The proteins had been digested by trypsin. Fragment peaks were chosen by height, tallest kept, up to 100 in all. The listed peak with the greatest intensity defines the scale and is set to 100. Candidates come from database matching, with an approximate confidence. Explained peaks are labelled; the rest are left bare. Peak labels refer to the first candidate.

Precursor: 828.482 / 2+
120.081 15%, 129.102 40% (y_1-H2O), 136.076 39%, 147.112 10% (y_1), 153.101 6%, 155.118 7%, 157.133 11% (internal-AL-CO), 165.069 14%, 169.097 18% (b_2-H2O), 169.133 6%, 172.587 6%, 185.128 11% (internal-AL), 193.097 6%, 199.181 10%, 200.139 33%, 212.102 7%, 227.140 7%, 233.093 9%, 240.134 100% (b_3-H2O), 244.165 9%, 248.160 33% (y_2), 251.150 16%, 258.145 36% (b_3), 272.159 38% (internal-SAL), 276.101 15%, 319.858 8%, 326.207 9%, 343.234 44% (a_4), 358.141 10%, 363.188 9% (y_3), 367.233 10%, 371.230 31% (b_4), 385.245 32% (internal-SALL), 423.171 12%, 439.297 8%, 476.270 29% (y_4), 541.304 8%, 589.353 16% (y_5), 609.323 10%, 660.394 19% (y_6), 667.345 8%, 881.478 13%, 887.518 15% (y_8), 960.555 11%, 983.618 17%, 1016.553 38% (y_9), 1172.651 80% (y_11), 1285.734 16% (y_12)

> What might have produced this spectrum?
VSALLGVENLAIIDTK
Assignment confidence: very strong, 99%
Lower-ranked matches: none close

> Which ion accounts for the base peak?
Ion b_3-H2O is the peak at m/z 240.134: the first 3 residues (VSA), charge 1+ after loss of water.

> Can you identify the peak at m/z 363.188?
m/z 363.188 is labelled y_3, which refers to the last 3 residues (DTK), charge 1+.

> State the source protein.
mannose-1-phosphate guanylyltransferase (HG562_00220, A0AAE7TRU3, Helicobacter pylori), residues 307 to 322; the same sequence is also encoded elsewhere (other genes: 6).